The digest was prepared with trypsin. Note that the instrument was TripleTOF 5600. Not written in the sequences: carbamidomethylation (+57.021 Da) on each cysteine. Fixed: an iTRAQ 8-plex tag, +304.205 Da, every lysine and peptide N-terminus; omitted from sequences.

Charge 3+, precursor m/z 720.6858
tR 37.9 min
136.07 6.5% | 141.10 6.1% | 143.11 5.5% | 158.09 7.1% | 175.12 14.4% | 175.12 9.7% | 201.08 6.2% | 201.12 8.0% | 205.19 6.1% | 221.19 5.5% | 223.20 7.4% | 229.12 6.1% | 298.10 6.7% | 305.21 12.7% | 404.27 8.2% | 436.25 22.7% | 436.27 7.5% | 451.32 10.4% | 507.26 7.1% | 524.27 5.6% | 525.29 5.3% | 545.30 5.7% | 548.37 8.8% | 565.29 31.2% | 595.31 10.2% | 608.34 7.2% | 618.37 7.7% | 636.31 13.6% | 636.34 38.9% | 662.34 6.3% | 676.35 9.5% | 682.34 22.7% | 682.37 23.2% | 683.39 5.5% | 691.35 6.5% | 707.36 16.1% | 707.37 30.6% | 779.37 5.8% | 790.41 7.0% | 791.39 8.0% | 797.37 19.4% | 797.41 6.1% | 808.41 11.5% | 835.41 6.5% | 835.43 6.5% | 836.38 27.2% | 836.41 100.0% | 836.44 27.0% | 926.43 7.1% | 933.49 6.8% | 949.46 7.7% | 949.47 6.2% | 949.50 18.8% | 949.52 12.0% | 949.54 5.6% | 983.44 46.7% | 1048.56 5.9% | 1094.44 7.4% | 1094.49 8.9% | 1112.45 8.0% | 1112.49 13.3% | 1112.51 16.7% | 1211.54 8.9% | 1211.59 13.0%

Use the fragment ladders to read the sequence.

The neutral mass of the precursor (m/z 720.6858, 3+) is 2159.036 Da.

Beginning at water plus a proton (19.018), read the y ions from the C-terminus:
y1 175.12: +156.10 = R
y? 524.27: +349.15 = a gap that fits W + Y (order open)
y? 595.31: +71.04 = A
y? 682.34: +87.03 = S
y? 797.37: +115.03 = D
y? 926.43: +129.06 = E
y? 983.44: +57.01 = G
y? 1112.49: +129.05 = E
y? 1211.54: +99.05 = V
Subtracting the last y ion from MH+: 948.50 = a stretch that the mass alone does not identify

Reading from the N-terminal end, the b series starts at a proton (1.007):
b1 436.25: +435.24 = M with the terminal +304.21
b2 565.29: +129.04 = E
b3 636.34: +71.05 = A
b4 707.37: +71.03 = A
b5 836.41: +129.04 = E
b6 949.50: +113.09 = L/I
b7 1048.56: +99.06 = V

So far the sequence reads MEAAELVEGEDSA[gap 349.15]R, with masses in place of the unread parts. Each L may be isoleucine.

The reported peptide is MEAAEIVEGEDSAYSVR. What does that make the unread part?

Gap 349.15 -> YSV (349.164)
Peptide mass: 2159.036 Da (calculated).

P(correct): 99%
Identified fragments:
136.07: Imm-Y
158.09: y1-NH3
175.12: y1
201.08: internal-EA
201.12: internal-VE-CO
229.12: internal-VE
305.21: intact tag
436.25: b1
507.26: y4-NH3
524.27: y4
565.29: b2
595.31: y5
608.34: a3
636.34: b3
682.34: y6
707.37: b4
779.37: y7-H2O
797.37: y7
808.41: a5
836.41: b5
926.43: y8
949.50: b6
983.44: y9
1048.56: b7
1094.49: y10-H2O
1112.49: y10
1211.54: y11